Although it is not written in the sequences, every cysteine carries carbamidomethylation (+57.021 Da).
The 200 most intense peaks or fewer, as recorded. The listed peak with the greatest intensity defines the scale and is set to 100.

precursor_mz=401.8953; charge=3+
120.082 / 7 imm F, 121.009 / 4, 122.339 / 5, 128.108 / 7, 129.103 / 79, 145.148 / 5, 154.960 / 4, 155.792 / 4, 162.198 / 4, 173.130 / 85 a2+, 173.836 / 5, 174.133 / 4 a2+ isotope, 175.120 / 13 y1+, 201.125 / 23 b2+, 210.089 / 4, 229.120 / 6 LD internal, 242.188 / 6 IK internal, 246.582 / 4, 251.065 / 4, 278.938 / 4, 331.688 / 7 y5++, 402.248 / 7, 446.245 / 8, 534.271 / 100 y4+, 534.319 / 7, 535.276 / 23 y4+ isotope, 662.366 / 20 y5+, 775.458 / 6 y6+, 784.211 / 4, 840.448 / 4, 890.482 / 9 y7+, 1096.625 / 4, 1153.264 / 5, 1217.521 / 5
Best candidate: SILDIKPFDR
Reliability: 99%
Alternative assignments: none
PTMs: none
Chemical formula: C55H90N14O16
Precursor mass error: -1.5 ppm
Matched intensity: 64%
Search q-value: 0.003
Protein match: Uncharacterized protein LOC113505154 (LOC113505206, A0A7E5WTX0)
Location: 302-311
Residues the ladder does not order: S1-I2, P7-D9

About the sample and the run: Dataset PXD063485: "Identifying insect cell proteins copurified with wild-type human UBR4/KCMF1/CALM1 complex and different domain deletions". The sample under study is from Trichoplusia ni. Enzymatic digestion was performed using trypsin. Acquired on Orbitrap Exploris 480 with HCD.